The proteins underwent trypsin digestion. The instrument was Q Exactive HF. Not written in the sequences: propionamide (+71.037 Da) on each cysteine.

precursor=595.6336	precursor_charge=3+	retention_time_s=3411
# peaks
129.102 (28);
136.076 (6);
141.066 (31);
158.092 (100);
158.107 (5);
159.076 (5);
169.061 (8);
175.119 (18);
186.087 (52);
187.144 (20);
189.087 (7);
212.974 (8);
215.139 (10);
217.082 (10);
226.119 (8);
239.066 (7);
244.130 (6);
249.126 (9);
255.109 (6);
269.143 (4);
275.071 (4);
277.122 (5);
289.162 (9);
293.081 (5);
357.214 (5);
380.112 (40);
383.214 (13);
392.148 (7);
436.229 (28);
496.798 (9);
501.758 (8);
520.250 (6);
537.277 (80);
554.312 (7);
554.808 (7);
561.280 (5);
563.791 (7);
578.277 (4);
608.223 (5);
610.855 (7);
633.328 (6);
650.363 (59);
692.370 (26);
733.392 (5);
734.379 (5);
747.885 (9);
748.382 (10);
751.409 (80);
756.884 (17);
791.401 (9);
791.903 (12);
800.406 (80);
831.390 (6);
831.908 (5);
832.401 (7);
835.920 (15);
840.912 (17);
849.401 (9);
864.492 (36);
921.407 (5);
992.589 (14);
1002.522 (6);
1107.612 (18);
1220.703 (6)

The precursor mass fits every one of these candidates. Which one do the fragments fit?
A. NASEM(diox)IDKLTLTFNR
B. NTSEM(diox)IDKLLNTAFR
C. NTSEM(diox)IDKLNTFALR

A, i.e. NASEM(diox)IDKLTLTFNR.

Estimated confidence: good
Peak assignments: 175.119 y1; 289.162 y2; 436.229 y3; 537.277 y4; 269.143 y4(2+); 650.363 y5; 751.409 y6; 864.492 y7; 992.589 y8; 496.798 y8(2+); 1107.612 y9; 554.312 y9(2+); 1220.703 y10; 610.855 y10(2+); 692.370 y11(2+); 756.884 y12(2+); 800.406 y13(2+); 835.920 y14(2+); 186.087 b2; 921.407 b8; 520.250 y4-NH3; 633.328 y5-NH3; 733.392 y6-H2O; 734.379 y6-NH3; 747.885 y12-H2O(2+); 748.382 y12-NH3(2+); 791.401 y13-H2O(2+); 169.061 b2-NH3; 255.109 b3-H2O; 158.092 a2; 141.066 internal-AS-H2O; 159.076 internal-AS; 187.144 internal-LT-CO; 189.087 internal-SE-CO; 215.139 internal-LT; 217.082 internal-SE; 244.130 internal-DK; 249.126 internal-TF; 275.071 internal-EM(diox)-H2O; 277.122 internal-M(diox)I; 293.081 internal-EM(diox); 357.214 internal-IDK; 380.112 internal-SEM(diox); 392.148 internal-M(diox)ID; 791.903 y13-H2O(2+) 13C